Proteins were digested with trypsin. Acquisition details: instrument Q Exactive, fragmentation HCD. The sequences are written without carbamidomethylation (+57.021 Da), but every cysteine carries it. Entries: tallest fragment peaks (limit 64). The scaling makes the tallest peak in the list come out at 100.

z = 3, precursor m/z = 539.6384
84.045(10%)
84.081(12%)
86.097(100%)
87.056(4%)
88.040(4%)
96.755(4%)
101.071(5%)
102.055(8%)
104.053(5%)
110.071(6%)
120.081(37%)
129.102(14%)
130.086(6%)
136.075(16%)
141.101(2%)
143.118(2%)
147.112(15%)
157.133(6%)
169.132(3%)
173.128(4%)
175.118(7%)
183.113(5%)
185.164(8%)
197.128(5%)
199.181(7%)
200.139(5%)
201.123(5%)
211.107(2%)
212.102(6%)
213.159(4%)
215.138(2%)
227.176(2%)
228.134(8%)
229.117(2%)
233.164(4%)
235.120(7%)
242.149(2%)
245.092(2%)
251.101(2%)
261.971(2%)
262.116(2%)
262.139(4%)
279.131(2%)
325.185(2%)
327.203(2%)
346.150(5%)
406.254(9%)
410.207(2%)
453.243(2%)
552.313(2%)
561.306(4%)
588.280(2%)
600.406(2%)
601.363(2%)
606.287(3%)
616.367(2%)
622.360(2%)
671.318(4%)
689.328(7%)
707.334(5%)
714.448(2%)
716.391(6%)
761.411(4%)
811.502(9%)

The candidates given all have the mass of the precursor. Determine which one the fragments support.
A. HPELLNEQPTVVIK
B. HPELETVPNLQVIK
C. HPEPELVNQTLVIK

Option: B; peptide: HPELETVPNLQVIK. b and y ions matched to peaks: 2 for A, 8 for B and 2 for C.

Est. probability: 99%
Ions assigned: 86.097 (L/I immonium), 147.112 (y1), 129.102 (y1-H2O), 84.081 (K-NH3 immonium), 84.045 (E-H2O immonium), 406.254 (y7^2), 811.502 (y7), 228.134 (int NL), 185.164 (int VI-CO), 102.055 (E immonium), 689.328 (b6-H2O), 235.120 (b2), 212.102 (int PN), 130.086 (y1-NH3), 110.071 (H immonium), 200.139 (int NL-CO), 183.113 (int TV-H2O), 707.334 (b6), 197.128 (int VP), 201.123 (int TV), 346.150 (b3-H2O), 101.071 (Q immonium), 173.128 (int TV-CO), 213.159 (int VI), 87.056 (N immonium), 606.287 (b5), 169.132 (int VP-CO), 453.243 (int PNLQ), 714.448 (y6), 325.185 (int PNL), 552.313 (int PNLQV), 600.406 (y5), 242.149 (int LQ), 588.280 (b5-H2O)